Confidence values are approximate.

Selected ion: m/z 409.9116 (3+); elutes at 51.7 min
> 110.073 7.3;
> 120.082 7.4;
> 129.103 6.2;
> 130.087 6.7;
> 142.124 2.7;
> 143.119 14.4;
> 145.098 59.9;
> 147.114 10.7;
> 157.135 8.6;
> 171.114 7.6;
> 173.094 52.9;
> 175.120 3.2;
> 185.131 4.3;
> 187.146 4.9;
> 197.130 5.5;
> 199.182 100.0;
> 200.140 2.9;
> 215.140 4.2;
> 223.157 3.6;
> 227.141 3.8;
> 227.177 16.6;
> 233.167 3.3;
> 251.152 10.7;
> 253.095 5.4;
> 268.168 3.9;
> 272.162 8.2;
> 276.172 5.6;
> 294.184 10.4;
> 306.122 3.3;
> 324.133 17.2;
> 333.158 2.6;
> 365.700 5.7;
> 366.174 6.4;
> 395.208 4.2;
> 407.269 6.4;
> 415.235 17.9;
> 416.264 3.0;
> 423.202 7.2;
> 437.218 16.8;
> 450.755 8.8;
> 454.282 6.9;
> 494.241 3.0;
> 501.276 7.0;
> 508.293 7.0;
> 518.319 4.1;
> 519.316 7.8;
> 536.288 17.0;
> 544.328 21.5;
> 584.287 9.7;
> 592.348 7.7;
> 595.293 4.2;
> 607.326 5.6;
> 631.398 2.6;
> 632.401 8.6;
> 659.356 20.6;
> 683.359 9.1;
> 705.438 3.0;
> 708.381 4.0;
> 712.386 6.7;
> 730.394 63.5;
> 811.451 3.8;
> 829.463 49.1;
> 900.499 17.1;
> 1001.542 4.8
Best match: LITAVADHLFK
Confidence: secure
Alternatives: none found
Modified residues: none; Formula: C58H94N14O15; Calculated mass: 1226.7023 Da; Precursor mass error: +8.7 ppm; From protein: Alanyl-tRNA editing protein Aarsd1 (AARSD1, Q9BTE6); Protein positions: 114-124; Observed mass: 1226.713 Da; Residues whose order the peaks leave open: none
Ion assignments:
a2+ 199.182
y6+ 730.394
internal TA-CO 145.098
internal TA 173.094
y7+ 829.463
y4+ 544.328
y5+ 659.356
y7++ 415.235
internal ADH 324.133
y8+ 900.499
internal ADHL 437.218
b2+ 227.177
internal AV-CO 143.119
internal HL 251.152
y1+ 147.114
y2+ 294.184
y8++ 450.755
internal TAV 272.162
internal AV 171.114
imm(F) 120.082
imm(H) 110.073
internal VADH 423.202
y9++ 501.276
y1-NH3+ 130.087
y6-H2O+ 712.386
y3+ 407.269
y1-H2O+ 129.103
y6++ 365.700
y2-H2O+ 276.172
internal IT-H2O 197.130
internal DH 253.095
internal IT-CO 187.146
y9+ 1001.542
internal IT 215.140
y7-H2O+ 811.451
internal HL-CO 223.157

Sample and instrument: Sample: Homo sapiens. Fragmentation technique: HCD.